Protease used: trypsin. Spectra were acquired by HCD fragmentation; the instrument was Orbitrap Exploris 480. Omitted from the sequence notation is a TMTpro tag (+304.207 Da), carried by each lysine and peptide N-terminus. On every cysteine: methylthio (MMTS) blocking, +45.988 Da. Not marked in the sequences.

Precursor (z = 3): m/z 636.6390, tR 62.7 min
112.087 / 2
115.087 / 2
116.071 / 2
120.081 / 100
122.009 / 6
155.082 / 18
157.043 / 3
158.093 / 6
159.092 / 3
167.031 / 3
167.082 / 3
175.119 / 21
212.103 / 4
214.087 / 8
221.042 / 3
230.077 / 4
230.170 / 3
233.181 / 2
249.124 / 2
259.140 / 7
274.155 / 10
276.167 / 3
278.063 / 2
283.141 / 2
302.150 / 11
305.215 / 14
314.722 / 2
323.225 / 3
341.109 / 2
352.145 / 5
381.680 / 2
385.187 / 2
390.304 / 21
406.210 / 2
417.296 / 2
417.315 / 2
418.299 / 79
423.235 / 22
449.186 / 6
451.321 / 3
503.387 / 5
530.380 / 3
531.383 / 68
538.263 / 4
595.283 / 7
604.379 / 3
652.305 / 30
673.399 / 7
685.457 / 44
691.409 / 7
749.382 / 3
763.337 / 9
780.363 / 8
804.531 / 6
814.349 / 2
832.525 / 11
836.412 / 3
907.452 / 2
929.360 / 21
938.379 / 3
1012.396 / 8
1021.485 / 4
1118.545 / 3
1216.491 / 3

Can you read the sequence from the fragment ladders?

Precursor neutral mass is 1906.895 Da (m/z 636.6390, charge state 3+).

y ions, from the C-terminus, starting at water plus a proton (19.018):
y1 175.119: +156.101 = R
y2 276.167: +101.048 = T
y3 423.235: +147.068 = F
y4 538.263: +115.028 = D
y5 595.283: +57.020 = G
y6 652.305: +57.022 = G
y7 780.363: +128.058 = Q
y8 929.360: +148.997 = C(+45.99)
Subtract the last y ion from the whole peptide (MH+): 978.54 = residues not identified by this step

b series, reading in from the N-terminus, initial value a proton (1.007):
b1 418.299: +417.292 = L/I with the terminal +304.21
b2 531.383: +113.084 = L/I
b4 685.457: +154.074 = a gap that may be G + P (this step gives no order)
b5 832.525: +147.068 = F

The complement of y 929.360 lies 147.02 from b 832.525: M(+15.99)

From these steps alone: LL[gap 154.074]FM(ox)CQGGDFTR. Each L may be isoleucine.

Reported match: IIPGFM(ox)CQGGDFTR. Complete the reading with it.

PG weighs 154.074, for the gap of 154.074.
Total: 1906.906 Da calculated, 1906.895 Da from the precursor.

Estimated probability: 99%
Peak identities:
F immonium: 120.081
b1: 418.299
b2: 531.383
b4: 685.457
y6: 652.305
y3: 423.235
y8: 929.360
y1: 175.119
a1: 390.304
internal PG: 155.082
tag ion: 305.215
b5: 832.525
internal PGF: 302.150
y7-NH3: 763.337
y7: 780.363
y9-CH4SO: 1012.396
y2-NH3: 259.140
y5: 595.283
a5: 804.531
internal PGFM(ox): 449.186
y1-NH3: 158.093
a2: 503.387
internal GGD: 230.077
y4: 538.263
y2: 276.167
y11-CH4SO: 1216.491
internal CQ: 278.063
y7-H2O 2+: 381.680
y3-NH3: 406.210
R-NH3 immonium: 112.087
internal FT: 249.124